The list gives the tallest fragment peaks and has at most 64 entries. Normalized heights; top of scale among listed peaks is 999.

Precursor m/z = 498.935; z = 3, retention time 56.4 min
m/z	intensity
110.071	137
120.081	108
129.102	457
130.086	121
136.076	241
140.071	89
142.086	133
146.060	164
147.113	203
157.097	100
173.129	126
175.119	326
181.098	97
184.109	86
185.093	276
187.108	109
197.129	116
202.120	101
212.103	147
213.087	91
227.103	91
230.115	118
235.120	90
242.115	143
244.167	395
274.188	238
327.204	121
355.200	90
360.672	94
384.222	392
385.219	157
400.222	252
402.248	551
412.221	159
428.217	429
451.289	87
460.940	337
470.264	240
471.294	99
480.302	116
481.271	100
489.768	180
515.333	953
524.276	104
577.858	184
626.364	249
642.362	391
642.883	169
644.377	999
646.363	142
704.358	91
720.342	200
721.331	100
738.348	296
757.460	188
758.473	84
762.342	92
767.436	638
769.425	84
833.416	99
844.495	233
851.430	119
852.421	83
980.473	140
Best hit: K(+58.01)PHTESLELQVR
Confidence: weak
Not ruled out: none
Neutral mass: 1493.783 Da
Assignments: 110.071 -> H immonium | 175.119 -> y1 | 274.188 -> y2 | 360.672 -> b6-H2O^2 | 385.219 -> y3-NH3 | 402.248 -> y3 | 470.264 -> int ELQV | 515.333 -> y4 | 626.364 -> y5-H2O | 644.377 -> y5 | 720.342 -> b6-H2O | 738.348 -> b6 | 757.460 -> y6 | 833.416 -> b7-H2O | 844.495 -> y7 | 851.430 -> b7 | 980.473 -> b8

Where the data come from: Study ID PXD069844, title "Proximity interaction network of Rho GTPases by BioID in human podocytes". The sample was taken from Homo sapiens. Conditions of this sample: material: immortalized podocytes, streptavidin pulldown; treatment: BioID bait Cdc42; genotype: wild type. The proteins were cleaved with trypsin. Note that the instrument was Orbitrap Fusion.